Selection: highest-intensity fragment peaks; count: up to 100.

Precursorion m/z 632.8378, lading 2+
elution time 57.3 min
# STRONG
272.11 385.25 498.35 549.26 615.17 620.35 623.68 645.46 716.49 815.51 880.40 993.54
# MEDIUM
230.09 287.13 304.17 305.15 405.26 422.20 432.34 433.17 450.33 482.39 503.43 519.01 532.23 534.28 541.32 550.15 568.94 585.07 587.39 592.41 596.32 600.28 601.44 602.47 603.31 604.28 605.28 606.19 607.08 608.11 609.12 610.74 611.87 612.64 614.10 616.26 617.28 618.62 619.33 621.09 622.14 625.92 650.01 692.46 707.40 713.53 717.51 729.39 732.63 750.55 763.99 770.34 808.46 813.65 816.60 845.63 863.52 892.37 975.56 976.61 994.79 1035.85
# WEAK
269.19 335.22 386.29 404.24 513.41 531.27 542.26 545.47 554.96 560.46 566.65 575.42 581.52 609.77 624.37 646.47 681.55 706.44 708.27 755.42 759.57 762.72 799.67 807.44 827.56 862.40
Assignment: DNGYVAFILPR
ID confidence: high
Mods: none
Calculated mass: 1263.6612 Da
Matched intensity: 51%
Source protein: Methyltransferase domain-containing protein (Tb10.70.5080, Q38BY6)
Protein positions: 519-529
Taxon: Trypanosoma brucei
Order taken from the database: P10-R11
Ion assignments:
230.09,b2
269.19,b3-H2O
272.11,y2
287.13,b3
385.25,y3
386.29,y3 isotope
422.20,a4
433.17,b4-NH3
450.33,b4
498.35,y4
531.27,b5-H2O
532.23,b5-NH3
549.26,b5
550.15,b5 isotope
575.42,y10 2+
603.31,b6-NH3
620.35,b6
623.68,p-H2O 2+
645.46,y5
646.47,y5 isotope
716.49,y6
717.51,y6 isotope
815.51,y7
816.60,y7 isotope
862.40,b8-H2O
880.40,b8
975.56,b9-H2O
993.54,b9

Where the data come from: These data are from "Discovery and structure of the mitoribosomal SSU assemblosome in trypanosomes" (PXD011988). Species of origin: Trypanosoma brucei brucei TREU927. Recorded for this sample: strain: TREU927; material: affinity-purified mitoribosomal small subunit assembly intermediate. The proteins underwent trypsin digestion. Instrument of acquisition: LTQ Orbitrap Elite. Fragment tolerance: 0.5 m/z.